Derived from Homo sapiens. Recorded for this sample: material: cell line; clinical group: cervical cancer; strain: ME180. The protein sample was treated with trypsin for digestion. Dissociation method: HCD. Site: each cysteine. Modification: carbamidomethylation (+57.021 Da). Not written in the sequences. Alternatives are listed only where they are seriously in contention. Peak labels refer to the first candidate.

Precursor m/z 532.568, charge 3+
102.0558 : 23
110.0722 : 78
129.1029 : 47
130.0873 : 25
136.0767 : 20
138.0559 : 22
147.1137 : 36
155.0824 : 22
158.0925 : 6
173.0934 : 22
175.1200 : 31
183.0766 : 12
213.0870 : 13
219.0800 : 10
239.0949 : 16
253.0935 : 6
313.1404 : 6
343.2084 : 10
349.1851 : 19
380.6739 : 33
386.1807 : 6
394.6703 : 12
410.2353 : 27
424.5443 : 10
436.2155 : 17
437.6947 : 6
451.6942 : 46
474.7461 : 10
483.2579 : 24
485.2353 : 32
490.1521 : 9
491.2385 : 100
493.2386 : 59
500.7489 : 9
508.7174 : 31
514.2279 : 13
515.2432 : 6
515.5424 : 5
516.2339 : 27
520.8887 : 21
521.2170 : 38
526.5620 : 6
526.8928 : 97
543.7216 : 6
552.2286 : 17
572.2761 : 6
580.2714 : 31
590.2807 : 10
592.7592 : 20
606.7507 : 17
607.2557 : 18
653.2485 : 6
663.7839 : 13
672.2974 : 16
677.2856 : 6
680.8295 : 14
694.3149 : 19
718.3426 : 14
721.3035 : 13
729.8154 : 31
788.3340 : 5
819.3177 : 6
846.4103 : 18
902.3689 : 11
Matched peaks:
175.12 y1
349.19 y3
436.22 y4
493.24 y5
580.27 y6
694.31 y7
672.30 y12(2+)
729.82 y13(2+)
253.09 b2
313.14 b5(2+)
788.33 b6
394.67 b6(2+)
902.37 b7
451.69 b7(2+)
508.72 b8(2+)
552.23 b9(2+)
158.09 y1-NH3
677.29 y7-NH3
663.78 y12-NH3(2+)
721.30 y13-NH3(2+)
521.22 b4-NH3
607.26 b5-H2O
543.72 b9-NH3(2+)
526.56 parent-H2O(3+)
526.89 parent-NH3(3+)
102.06 imm. E
110.07 imm. H
136.08 imm. Y
Putative peptide: HDRESYNNSGSSSR
ID confidence: 0.99
Not ruled out: none close
Formula: C61H94N24O27
Calculated monoisotopic mass: 1594.6720 Da
Intensity explained: 50%
Bonds covered: 10 of 13
Protein's organism: Homo sapiens
Stretches of unproven order: R3-S5